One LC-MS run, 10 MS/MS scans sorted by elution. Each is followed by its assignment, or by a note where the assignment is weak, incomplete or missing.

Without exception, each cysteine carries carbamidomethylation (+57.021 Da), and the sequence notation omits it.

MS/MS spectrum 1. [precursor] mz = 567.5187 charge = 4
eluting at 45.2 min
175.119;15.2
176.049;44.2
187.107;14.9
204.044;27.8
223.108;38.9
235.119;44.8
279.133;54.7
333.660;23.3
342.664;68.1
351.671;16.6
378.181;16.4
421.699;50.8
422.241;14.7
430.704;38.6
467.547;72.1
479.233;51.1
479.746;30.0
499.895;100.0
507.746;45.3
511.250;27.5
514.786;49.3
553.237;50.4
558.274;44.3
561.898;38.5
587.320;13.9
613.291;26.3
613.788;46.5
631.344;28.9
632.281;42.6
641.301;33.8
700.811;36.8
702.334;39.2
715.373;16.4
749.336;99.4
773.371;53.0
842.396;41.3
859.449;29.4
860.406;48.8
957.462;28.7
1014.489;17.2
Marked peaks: 587.320 -> y5+; 957.462 -> y9+; 479.233 -> y9++; 1014.489 -> y10+ +G; 507.746 -> y10++; 558.274 -> y11++ +T; 702.334 -> b6+; 351.671 -> b6++; 773.371 -> b7+ +A; 860.406 -> b8+ +S; 430.704 -> b8++; 613.291 -> y12-H2O++; 613.788 -> y12-NH3++; 342.664 -> b6-H2O++; 378.181 -> b7-H2O++; 842.396 -> b8-H2O+; 421.699 -> b8-H2O++
ID: RHYGSTASYQTGPSADHTTTK as its M+1 isotope, strong

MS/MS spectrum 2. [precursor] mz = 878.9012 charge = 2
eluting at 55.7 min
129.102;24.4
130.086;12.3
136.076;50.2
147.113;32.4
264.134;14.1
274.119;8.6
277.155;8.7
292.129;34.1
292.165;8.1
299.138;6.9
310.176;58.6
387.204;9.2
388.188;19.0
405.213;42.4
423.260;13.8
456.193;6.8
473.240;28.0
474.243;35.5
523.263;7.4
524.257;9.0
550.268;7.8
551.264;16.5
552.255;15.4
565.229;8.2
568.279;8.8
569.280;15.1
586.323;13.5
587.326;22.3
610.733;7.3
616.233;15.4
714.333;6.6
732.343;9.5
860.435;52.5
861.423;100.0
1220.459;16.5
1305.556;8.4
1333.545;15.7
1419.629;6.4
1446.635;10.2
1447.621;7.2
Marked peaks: 147.113 -> y1+ +K; 310.176 -> y2+ +Y; 423.260 -> y3+ +I; 616.233 -> b5+; 1220.459 -> b12+; 610.733 -> b12++; 1333.545 -> b13+ +I; 1446.635 -> b14+ +I; 129.102 -> y1-H2O+; 130.086 -> y1-NH3+; 292.165 -> y2-H2O+; 1305.556 -> a13+; 136.076 -> imm Y
ID: DRDNDSAGASCAIIYK as its M+1 isotope, strong

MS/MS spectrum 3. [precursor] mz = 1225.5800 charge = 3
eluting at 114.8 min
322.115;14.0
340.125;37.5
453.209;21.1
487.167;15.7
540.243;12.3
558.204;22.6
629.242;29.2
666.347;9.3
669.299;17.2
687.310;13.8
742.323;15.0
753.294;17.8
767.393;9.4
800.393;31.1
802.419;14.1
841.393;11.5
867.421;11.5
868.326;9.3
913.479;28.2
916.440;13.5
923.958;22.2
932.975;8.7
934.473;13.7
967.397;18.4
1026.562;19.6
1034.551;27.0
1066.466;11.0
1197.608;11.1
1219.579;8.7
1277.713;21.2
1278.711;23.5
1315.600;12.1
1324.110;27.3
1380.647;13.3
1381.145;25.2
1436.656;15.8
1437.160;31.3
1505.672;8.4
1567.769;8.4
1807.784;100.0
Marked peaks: 666.347 -> y6+; 767.393 -> y7+ +T; 1034.551 -> y10+ +PAV; 1197.608 -> y11+ +Y; 1436.656 -> y26++; 802.419 -> b7+; 1219.579 -> p-NH3+++; 1437.160 -> y26++ isotope
ID: SIAFFVHPDDDVMVECLDGSNKYPAVTGGEYLK as its M+1 isotope, weak / SIAFFVHPDDDVMVECLDGSN[+0.9840]KYPAVTGGEYLK, very weak

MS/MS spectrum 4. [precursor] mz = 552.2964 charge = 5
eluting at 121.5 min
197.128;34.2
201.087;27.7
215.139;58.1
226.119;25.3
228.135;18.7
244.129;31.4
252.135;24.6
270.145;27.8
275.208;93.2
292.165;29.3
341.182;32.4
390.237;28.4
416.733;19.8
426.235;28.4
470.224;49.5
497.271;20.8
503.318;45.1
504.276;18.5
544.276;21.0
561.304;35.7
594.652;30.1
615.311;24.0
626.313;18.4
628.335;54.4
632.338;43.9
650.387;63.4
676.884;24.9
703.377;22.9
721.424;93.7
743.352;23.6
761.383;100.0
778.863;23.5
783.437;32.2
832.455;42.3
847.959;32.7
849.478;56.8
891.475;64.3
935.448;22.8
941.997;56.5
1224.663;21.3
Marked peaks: 275.208 -> y2+ +KK; 390.237 -> y3+ +D; 503.318 -> y4+ +L; 650.387 -> y5+ +F; 721.424 -> y6+ +A; 849.478 -> y7+ +Q; 1224.663 -> y10+ +EFV; 676.884 -> y11++ +K; 783.437 -> y13++ +NV; 847.959 -> y14++ +E; 891.475 -> y15++ +S; 594.652 -> y15+++; 941.997 -> y16++ +T; 628.335 -> y16+++; 292.165 -> b2+ +YK; 561.304 -> b5+ +PTA; 632.338 -> b6+ +A; 761.383 -> b7+ +E; 832.455 -> y7-NH3+; 416.733 -> y7-NH3++; 544.276 -> b5-NH3+; 615.311 -> b6-NH3+; 197.128 -> internal-IT-H2O; 201.087 -> internal-AE; 215.139 -> internal-IT; 228.135 -> internal-VQ; 244.129 -> internal-DK; 252.135 -> internal-PTA-H2O; 270.145 -> internal-PTA; 341.182 -> internal-PTAA; 470.224 -> internal-PTAAE
ID: YKPTAAEITSENVKEFVQAFLDKK as its M+1 isotope, very strong

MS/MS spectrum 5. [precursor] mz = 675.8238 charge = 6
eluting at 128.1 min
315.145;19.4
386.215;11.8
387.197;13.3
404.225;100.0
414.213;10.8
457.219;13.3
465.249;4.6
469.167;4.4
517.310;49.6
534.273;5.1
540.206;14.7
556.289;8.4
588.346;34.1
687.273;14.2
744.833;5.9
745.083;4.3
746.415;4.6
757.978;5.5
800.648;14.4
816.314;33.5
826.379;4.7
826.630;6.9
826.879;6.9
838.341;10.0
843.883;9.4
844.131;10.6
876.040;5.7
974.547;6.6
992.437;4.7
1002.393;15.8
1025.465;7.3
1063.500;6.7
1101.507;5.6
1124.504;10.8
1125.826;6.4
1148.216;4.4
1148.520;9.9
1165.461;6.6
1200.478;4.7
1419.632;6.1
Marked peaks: 404.225 -> y3+ +QTR; 517.310 -> y4+ +I; 588.346 -> y5+ +A; 746.415 -> y7+ +SA; 469.167 -> b4+; 540.206 -> b5+ +A; 687.273 -> b6+ +F; 816.314 -> b7+ +E; 1002.393 -> b8+ +W; 1165.461 -> b9+ +Y; 1200.478 -> b19++; 800.648 -> b19+++; 838.341 -> b20+++ +L; 876.040 -> b21+++ +I; 1419.632 -> b23++ +LV; 992.437 -> b24+++ +H; 1025.465 -> b25+++ +V; 1101.507 -> b27+++ +LD; 386.215 -> y3-H2O+; 387.197 -> y3-NH3+; 465.249 -> internal-HVLD
ID: HSEDAFEWYVNNMHHEEDELILVHVLDSAAIQTR as its M+2 isotope, strong

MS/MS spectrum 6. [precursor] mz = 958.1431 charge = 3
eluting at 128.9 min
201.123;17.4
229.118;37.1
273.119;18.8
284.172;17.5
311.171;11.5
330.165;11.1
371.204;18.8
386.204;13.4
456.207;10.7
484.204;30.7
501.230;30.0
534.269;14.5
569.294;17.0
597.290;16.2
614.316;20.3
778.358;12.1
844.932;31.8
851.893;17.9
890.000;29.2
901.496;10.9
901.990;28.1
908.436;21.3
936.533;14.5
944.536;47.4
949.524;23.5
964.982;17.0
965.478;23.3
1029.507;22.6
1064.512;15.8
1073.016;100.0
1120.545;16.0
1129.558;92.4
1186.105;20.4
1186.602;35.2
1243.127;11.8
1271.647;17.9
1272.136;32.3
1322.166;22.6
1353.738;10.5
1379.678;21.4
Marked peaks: 284.172 -> y2+ +HK; 371.204 -> y3+ +S; 534.269 -> y4+ +Y; 778.358 -> y13++; 851.893 -> y14++ +F; 908.436 -> y15++ +L; 964.982 -> y16++ +L; 1029.507 -> y17++ +E; 1073.016 -> y18++ +S; 1129.558 -> y19++ +L; 1186.105 -> y20++ +L; 1243.127 -> y21++ +N; 1271.647 -> y22++ +G; 1322.166 -> y23++ +T; 1379.678 -> y24++ +D; 229.118 -> b2+ +ID; 330.165 -> b3+ +T; 501.230 -> b5+ +GN; 614.316 -> b6+ +L; 844.932 -> b15++; 1064.512 -> y18-NH3++; 1120.545 -> y19-H2O++; 484.204 -> b5-NH3+; 597.290 -> b6-NH3+; 201.123 -> a2+; 273.119 -> internal-TGN; 386.204 -> internal-TGNL; 965.478 -> y16++ isotope; 1186.602 -> y20++ isotope
ID: IDTGNLLSELLFTDRDFSSNVYSHK as its M+1 isotope, very strong

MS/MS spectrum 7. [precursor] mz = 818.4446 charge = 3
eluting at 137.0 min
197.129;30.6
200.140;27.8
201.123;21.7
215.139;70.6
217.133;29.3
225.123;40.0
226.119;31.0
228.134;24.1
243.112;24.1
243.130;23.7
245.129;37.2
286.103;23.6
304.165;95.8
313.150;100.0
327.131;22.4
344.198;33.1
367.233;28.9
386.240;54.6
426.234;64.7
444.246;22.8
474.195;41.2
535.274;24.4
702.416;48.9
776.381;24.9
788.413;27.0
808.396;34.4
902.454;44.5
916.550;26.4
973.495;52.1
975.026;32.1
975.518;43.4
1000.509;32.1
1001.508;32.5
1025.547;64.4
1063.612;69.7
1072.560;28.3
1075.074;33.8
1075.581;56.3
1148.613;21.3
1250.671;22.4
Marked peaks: 1000.509 -> y8+; 243.130 -> b2+ +EL; 225.123 -> b2-H2O+; 215.139 -> a2+; 1001.508 -> y8+ isotope
ID: ELGIGNAIIEIDLVYNGIDYKK as its M+3 isotope, very weak / ELGIGN[+0.9840]AIIEIDLVYNGIDYKK as its M+2 isotope, very weak / ELGIGNAIIEIDLVYN[+0.9840]GIDYKK as its M+2 isotope, very weak

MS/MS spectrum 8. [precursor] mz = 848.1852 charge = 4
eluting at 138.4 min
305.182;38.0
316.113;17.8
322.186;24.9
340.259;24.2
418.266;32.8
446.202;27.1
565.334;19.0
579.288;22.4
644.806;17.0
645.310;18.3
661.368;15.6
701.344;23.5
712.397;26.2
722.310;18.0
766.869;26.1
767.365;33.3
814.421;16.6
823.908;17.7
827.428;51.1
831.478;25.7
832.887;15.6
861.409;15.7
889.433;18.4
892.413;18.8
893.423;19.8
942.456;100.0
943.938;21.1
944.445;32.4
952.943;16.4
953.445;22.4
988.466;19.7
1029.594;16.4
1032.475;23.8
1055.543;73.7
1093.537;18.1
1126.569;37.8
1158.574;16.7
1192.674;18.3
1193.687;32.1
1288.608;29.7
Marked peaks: 305.182 -> y3+ +GTK; 418.266 -> y4+ +I; 565.334 -> y5+ +F; 712.397 -> y6+ +F; 827.428 -> y7+ +D; 942.456 -> y8+ +D; 1055.543 -> y9+ +I; 1126.569 -> y10+ +A; 340.259 -> b3+ +LIL; 1158.574 -> b22-NH3++
ID: LILPGGIDTHTHLQMPFMGTTAIDDFFIGTK as its M+2 isotope, strong

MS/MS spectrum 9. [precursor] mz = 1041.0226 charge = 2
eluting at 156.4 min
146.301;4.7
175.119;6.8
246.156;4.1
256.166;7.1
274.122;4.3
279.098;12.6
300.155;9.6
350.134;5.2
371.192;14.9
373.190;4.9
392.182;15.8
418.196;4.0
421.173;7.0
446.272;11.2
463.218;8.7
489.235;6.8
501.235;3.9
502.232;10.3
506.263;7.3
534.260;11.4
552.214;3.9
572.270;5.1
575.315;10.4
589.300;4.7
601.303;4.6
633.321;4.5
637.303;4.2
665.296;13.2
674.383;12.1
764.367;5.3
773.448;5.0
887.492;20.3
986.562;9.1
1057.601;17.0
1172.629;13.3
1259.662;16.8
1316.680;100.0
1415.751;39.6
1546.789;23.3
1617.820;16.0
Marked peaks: 175.119 -> y1+ +R; 246.156 -> y2+ +A; 446.272 -> y4+ +SL; 575.315 -> y5+ +E; 674.383 -> y6+ +V; 773.448 -> y7+ +V; 887.492 -> y8+ +N; 986.562 -> y9+ +V; 1057.601 -> y10+ +A; 1172.629 -> y11+ +D; 1259.662 -> y12+ +S; 1316.680 -> y13+ +G; 1415.751 -> y14+ +V; 1546.789 -> y15+ +M; 1617.820 -> y16+ +A; 279.098 -> b2+ +YD; 392.182 -> b3+ +L; 463.218 -> b4+ +A; 534.260 -> b5+ +A; 665.296 -> b6+ +M; 764.367 -> b7+ +V; 506.263 -> a5+; 637.303 -> a6+; 256.166 -> internal-LAA; 274.122 -> internal-AAM; 300.155 -> internal-DLA; 371.192 -> internal-DLAA; 373.190 -> internal-AAMV
ID: YDLAAMVGSDAVNVVESLAR as its M+1 isotope, very strong

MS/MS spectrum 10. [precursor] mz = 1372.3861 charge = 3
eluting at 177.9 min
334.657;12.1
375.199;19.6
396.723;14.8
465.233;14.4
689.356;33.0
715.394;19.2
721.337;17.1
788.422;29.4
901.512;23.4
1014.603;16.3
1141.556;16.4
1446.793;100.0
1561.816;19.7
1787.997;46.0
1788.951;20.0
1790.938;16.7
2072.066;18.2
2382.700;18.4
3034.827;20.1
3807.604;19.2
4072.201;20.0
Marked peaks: 375.199 -> y3+ +AER; 689.356 -> y6+ +NSI; 788.422 -> y7+ +V; 901.512 -> y8+ +I; 1014.603 -> y9+ +L; 1446.793 -> y13+; 1561.816 -> y14+ +N[+0.9840]; 1788.951 -> y16+ +VQ; 715.394 -> y13-NH3++
ID: EAAMESLNQAISTLALLDVAGAGVVQN[+0.9840]PFTSLIVNSIAER as its M+1 isotope, weak

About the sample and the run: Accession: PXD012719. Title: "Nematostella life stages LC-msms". Derived from Nematostella vectensis. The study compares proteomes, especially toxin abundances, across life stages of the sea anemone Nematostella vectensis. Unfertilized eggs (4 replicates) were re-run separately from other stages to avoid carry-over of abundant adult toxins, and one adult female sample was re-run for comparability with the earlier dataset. The enzyme used for digestion was trypsin. For these measurements the instrument was Q Exactive and fragmentation was done by HCD.